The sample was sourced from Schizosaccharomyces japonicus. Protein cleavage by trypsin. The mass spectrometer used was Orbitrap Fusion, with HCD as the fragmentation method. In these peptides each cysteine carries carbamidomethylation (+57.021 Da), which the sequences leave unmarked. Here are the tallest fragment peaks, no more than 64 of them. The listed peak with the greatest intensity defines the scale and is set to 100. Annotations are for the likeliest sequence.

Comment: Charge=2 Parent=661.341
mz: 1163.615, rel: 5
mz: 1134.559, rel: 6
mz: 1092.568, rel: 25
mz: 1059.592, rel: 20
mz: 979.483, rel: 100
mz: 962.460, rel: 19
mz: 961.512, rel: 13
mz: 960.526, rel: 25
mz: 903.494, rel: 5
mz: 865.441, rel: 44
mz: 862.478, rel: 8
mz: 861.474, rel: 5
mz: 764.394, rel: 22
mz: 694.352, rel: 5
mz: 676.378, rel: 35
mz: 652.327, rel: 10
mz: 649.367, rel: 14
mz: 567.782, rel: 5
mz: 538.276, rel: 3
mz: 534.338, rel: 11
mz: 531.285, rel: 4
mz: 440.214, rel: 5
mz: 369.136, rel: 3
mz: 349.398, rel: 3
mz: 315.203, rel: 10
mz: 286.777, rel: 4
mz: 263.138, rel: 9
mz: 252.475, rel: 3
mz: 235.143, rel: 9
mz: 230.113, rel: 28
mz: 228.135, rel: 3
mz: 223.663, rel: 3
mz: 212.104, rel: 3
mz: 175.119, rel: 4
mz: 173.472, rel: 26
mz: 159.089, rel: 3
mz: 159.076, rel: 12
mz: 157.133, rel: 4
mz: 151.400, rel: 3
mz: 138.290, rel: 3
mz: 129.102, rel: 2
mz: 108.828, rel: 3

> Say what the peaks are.
175.12 is y1+, 534.34 is y4+, 649.37 is y5+, 764.39 is y6+, 865.44 is y7+, 979.48 is y8+, 1092.57 is y9+, 1163.62 is y10+, 159.08 is b2+, 230.11 is b3+, 962.46 is y8-NH3+, 538.28 is y9-NH3++, 212.10 is b3-H2O+, 440.21 is b5-NH3+, 228.14 is IN internal

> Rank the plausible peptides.
TGAINTDDFLVR
Est. probability: 0.99

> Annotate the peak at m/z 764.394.
At m/z 764.394: y6+, corresponding to the last 6 residues (DDFLVR), charge 1+.

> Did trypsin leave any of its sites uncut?
The peptide contains none.

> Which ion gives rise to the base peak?
At m/z 979.483: y8+, corresponding to the last 8 residues (NTDDFLVR), charge 1+.